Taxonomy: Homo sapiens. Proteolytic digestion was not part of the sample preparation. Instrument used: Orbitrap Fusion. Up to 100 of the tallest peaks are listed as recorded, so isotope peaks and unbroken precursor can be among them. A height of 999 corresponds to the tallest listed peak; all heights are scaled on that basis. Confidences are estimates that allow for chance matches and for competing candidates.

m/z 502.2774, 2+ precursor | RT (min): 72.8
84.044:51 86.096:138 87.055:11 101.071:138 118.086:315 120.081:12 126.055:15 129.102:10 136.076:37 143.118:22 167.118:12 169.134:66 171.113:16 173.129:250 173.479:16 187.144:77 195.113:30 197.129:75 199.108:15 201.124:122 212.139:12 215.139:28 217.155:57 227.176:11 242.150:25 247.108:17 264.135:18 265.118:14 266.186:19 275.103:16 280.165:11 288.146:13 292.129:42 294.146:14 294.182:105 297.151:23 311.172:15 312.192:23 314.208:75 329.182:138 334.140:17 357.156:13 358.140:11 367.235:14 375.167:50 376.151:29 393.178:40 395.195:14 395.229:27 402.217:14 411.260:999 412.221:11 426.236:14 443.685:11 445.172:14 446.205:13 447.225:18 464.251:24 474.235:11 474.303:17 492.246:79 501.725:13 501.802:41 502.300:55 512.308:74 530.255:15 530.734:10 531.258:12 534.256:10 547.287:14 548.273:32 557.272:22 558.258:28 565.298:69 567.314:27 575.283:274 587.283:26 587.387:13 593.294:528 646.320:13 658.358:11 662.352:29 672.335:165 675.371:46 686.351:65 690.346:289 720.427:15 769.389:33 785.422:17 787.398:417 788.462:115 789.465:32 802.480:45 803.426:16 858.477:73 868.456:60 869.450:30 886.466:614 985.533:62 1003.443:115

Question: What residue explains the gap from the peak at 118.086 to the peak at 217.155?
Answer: Gap 99.069: valine (V), residue mass 99.068.

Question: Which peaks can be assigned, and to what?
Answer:
y1 +V: 118.09
y2 +V: 217.16
y3 +P: 314.21
y4 +P: 411.26
y5 +T: 512.31
y6 +Y: 675.37
y7 +Q: 803.43
b2 +SL: 201.12
b3 +Q: 329.18
b4 +Y: 492.25
b5 +T: 593.29
b6 +P: 690.35
b7 +P: 787.40
b8 +V: 886.47
y7-H2O: 785.42
b3-H2O: 311.17
b4-H2O: 474.24
b5-H2O: 575.28
b6-H2O: 672.34
b7-H2O: 769.39
b8-H2O: 868.46
a2: 173.13
a4: 464.25
a5: 565.30
a6: 662.35
a8: 858.48
int. PP-CO: 167.12
int. PV-CO: 169.13
int. TP-CO: 171.11
int. PP: 195.11
int. PV: 197.13
int. TP: 199.11
int. LQ: 242.15
int. YT-H2O: 247.11
int. QY-CO: 264.14
int. YT: 265.12
int. QY: 292.13
int. PPV: 294.18
int. QYT-H2O: 375.17
int. QYT: 393.18
int. TPPV: 395.23
Q-NH3 immonium: 84.04
L/I immonium: 86.10
Q immonium: 101.07
Y immonium: 136.08

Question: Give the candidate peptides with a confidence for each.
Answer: SLQYTPPVV
Confidence in the match: 0.99

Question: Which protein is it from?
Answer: Cyclin-T1 (CCNT1, O60563), residues 188 to 196.

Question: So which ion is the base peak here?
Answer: The signal at m/z 411.260 is annotated y4: the last 4 residues (PPVV), charge 1+.

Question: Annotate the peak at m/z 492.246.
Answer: You are looking at b4 at m/z 492.246, which corresponds to the first 4 residues (SLQY), charge 1+.